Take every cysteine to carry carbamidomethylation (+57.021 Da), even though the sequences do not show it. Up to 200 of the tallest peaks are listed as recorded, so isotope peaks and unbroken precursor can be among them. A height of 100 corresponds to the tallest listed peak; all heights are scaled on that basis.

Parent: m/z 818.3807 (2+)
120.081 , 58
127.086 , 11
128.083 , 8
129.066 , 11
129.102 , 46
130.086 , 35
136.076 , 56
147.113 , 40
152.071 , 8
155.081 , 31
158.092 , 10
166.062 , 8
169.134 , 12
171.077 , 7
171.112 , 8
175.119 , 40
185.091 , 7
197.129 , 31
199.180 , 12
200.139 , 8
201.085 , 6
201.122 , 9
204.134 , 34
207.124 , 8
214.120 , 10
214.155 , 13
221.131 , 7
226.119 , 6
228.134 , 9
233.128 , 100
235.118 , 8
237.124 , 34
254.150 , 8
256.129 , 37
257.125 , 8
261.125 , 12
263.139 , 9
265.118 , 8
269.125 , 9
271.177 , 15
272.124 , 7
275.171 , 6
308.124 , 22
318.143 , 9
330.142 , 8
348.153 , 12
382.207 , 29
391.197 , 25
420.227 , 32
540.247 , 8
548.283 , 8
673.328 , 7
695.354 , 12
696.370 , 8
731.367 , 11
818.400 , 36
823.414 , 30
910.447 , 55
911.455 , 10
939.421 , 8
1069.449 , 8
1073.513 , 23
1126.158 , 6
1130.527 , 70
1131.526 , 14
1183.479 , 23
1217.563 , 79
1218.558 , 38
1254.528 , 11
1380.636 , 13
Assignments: {"147.113": "y_1", "420.227": "y_3", "548.283": "y_4", "695.354": "y_5", "823.414": "y_7", "910.447": "y_8", "1073.513": "y_9", "1130.527": "y_10", "1217.563": "y_11", "1380.636": "y_12", "256.129": "b_3", "129.102": "y_1-H2O", "130.086": "y_1-NH3", "228.134": "a_3", "127.086": "GP-CO internal", "129.066": "GA internal", "155.081": "GP internal", "233.128": "PY-CO internal", "261.125": "PY internal", "308.124": "YSG internal", "318.143": "GPY internal", "348.153": "PYS internal", "120.081": "immonium F", "136.076": "immonium Y", "911.455": "y_8 13C", "1131.526": "y_10 13C", "1218.558": "y_11 13C"}
Possible sequences:
  TGPYSGYSGAFQCLK - 99%
Mods: only the fixed ones; Monoisotopic mass: 1634.7399 Da; Precursor mass error: +4.2 ppm; Bonds covered: 10 of 14; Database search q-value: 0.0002; Measured neutral mass: 1634.747 Da; Order taken from the database: T1-P3, G9-A10, C13-L14

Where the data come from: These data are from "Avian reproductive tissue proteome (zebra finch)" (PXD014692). Sample organism: Taeniopygia guttata. Sample details: run type: fraction series; extract: RIPA buffer protein extract, SDS-PAGE in-gel tryptic digest. Digestion: trypsin. These are HCD spectra acquired on Q Exactive.